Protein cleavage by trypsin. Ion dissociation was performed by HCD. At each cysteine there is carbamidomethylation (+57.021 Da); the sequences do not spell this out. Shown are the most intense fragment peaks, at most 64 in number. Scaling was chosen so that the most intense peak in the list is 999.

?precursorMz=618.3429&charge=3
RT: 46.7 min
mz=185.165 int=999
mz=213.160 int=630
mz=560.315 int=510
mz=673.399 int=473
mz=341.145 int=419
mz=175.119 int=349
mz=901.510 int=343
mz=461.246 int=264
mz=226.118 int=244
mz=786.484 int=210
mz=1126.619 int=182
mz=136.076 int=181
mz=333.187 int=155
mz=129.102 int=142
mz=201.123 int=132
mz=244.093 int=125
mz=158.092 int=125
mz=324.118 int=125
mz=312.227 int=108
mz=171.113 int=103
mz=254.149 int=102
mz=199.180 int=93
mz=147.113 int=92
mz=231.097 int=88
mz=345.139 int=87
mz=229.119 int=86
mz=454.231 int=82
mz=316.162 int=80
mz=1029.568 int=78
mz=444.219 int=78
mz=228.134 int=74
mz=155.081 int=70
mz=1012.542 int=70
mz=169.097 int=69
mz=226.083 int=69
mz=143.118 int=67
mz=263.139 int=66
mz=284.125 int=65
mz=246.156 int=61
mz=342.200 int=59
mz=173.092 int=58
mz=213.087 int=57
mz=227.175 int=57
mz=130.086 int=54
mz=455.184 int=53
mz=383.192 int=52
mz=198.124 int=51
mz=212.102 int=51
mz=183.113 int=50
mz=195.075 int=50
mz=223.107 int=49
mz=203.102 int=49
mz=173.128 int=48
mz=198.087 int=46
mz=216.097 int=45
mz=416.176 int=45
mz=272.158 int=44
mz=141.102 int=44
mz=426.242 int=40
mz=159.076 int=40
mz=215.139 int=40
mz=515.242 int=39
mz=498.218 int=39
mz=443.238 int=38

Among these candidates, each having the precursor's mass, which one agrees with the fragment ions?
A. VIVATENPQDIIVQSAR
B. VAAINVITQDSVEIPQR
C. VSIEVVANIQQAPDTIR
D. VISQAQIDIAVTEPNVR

Chosen: A (VIVATENPQDIIVQSAR). Matched fragment ions of the b and y series: 12 for A, 2 for B, 1 for C and 3 for D.

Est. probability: 0.99
Fragment matches:
175.119  y1
246.156  y2
333.187  y3
461.246  y4
560.315  y5
673.399  y6
786.484  y7
901.510  y8
1029.568  y9
1126.619  y10
213.160  b2
312.227  b3
158.092  y1-NH3
316.162  y3-NH3
443.238  y4-H2O
444.219  y4-NH3
1012.542  y9-NH3
185.165  a2
143.118  internal VA-CO
155.081  internal AT-H2O
159.076  internal SA
171.113  internal VA
173.092  internal AT
198.087  internal QS-H2O
198.124  internal PQ-CO
199.180  internal II-CO
201.123  internal DI-CO
203.102  internal TE-CO
212.102  internal NP
213.087  internal TE-H2O
216.097  internal QS
226.083  internal EN-H2O
226.118  internal PQ
227.175  internal II
228.134  internal VQ
229.119  internal DI
231.097  internal TE
244.093  internal EN
254.149  internal VAT-H2O
272.158  internal VAT
341.145  internal ENP
342.200  internal DII
345.139  internal TEN
416.176  internal ATEN
454.231  internal PQDI